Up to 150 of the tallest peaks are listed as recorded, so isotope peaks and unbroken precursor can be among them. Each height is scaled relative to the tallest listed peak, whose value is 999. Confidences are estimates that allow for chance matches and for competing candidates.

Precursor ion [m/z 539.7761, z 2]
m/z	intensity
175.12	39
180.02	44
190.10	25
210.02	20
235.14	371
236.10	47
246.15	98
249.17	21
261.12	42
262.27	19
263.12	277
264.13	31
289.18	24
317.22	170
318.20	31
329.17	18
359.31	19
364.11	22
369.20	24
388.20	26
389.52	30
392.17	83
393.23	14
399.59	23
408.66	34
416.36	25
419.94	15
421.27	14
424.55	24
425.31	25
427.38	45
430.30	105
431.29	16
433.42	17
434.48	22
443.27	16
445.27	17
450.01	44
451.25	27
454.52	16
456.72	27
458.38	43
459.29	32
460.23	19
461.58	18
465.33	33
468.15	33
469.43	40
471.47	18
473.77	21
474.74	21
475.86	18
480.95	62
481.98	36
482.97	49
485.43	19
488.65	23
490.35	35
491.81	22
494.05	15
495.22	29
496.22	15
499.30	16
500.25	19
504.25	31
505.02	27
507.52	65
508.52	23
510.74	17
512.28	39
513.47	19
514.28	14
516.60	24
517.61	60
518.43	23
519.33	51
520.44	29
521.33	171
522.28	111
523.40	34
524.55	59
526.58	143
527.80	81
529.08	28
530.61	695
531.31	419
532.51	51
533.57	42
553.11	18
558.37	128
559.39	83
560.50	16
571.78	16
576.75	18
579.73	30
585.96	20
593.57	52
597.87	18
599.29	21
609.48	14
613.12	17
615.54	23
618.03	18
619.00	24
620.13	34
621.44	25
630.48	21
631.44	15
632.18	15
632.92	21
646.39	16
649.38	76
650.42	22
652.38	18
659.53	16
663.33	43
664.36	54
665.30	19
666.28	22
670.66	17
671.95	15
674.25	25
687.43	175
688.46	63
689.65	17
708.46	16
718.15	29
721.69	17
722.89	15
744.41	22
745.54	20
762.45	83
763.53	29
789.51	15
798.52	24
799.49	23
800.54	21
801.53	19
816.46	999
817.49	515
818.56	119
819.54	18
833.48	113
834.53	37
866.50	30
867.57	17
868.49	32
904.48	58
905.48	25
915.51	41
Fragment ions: y1 175.12; y2 246.15; y3 317.22; y4 430.30; y5 558.37; y6 687.43; y7 816.46; y8 915.51; b2 263.12; b3 392.17; b4 521.33; b5 649.38; b6 762.45; b7 833.48; b8 904.48; b6-H2O 744.41; a2 235.14; precursor-H2O^2+ 530.61; b3 iso1 393.23; y4 iso1 431.29; b5 iso1 650.42; y6 iso1 688.46; b6 iso1 763.53; y7 iso1 817.49; b7 iso1 834.53; b8 iso1 905.48
Peptide: YVEEQLAAR
Posterior probability: 99%
Not ruled out: -
Mods: none
Calculated monoisotopic mass: 1077.5455 Da
Bond coverage: 8 of 8
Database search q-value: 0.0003
Taxon: Chlamydomonas reinhardtii
Precursor neutral mass: 1077.538 Da
Order taken from the database: none

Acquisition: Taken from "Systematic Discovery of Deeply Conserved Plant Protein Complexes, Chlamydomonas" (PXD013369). The material is from Chlamydomonas reinhardtii. Experimental condition: run type: fraction series; strain: UTEX 2337 (cell wall-less); material: whole cells; extract: nuclear extract (CelLytic PN kit); method: size exclusion fractionation (BioSep-SEC-s4000), Orbitrap Fusion; fraction: 34. Protein cleavage by trypsin. Fragment masses are of low resolution, good to about 0.5 m/z.